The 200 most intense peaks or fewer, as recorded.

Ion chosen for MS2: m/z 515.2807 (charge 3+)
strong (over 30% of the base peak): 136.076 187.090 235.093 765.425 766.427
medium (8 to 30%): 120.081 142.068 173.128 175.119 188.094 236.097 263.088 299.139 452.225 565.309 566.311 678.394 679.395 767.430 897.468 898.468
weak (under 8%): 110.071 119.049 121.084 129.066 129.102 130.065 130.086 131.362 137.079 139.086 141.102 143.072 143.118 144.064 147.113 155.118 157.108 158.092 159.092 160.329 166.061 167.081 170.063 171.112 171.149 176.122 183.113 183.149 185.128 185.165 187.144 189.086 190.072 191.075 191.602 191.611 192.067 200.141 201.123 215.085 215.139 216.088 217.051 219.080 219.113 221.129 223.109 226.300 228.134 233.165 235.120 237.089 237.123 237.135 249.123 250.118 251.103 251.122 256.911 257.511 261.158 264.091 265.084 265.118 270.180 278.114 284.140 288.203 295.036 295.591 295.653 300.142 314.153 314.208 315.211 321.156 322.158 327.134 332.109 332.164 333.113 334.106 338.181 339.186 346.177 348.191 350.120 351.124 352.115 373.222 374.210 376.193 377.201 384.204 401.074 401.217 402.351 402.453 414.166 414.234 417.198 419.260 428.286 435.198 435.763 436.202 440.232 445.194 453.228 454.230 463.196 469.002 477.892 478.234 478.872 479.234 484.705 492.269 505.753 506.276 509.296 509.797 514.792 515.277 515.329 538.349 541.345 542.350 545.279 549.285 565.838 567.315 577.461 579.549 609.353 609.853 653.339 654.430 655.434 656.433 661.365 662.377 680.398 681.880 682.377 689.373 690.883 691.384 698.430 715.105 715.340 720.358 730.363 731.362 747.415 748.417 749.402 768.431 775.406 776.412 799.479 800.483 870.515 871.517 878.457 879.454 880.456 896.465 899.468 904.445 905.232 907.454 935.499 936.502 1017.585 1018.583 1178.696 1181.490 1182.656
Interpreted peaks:
* 120.081 = imm F
* 121.084 = imm F M+1
* 129.102 = y1-H2O
* 130.086 = y1-NH3
* 136.076 = imm Y
* 137.079 = imm Y M+1
* 147.113 = y1
* 299.139 = a2
* 300.142 = a2 M+1
* 314.208 = y3-NH3
* 327.134 = b2
* 414.166 = b3
* 428.286 = y4
* 435.763 = y8++
* 509.296 = y9++
* 509.797 = y9++ M+1
* 515.277 = precursor+++
* 565.838 = y10++
* 609.353 = y11++
* 609.853 = y11++ M+1
* 681.880 = y12-H2O++
* 682.377 = y12-H2O++ M+1
* 690.883 = y12++
* 691.384 = y12++ M+1
* 698.430 = y6
* 799.479 = y7
* 800.483 = y7 M+1
* 870.515 = y8
* 871.517 = y8 M+1
* 1017.585 = y9
* 1018.583 = y9 M+1
Potential peptides:
- YYSLFATNRPALK [0.99]
PTMs: none
Elemental formula: C73H110N18O19
Precursor mass error: +0.5 ppm
Explained intensity: 16%
Bond coverage: 9 of 12
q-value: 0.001
Observed mass: 1542.820 Da
Cleavage: one end was not made by the enzyme
Order not shown by the fragments: N8-R9, P10-L12

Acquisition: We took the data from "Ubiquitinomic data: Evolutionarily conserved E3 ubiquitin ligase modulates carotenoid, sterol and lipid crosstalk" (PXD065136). The sample was prepared from Phaffia rhodozyma. Peptides were produced with trypsin as the protease. Data were collected with HCD fragmentation on Q Exactive HF-X.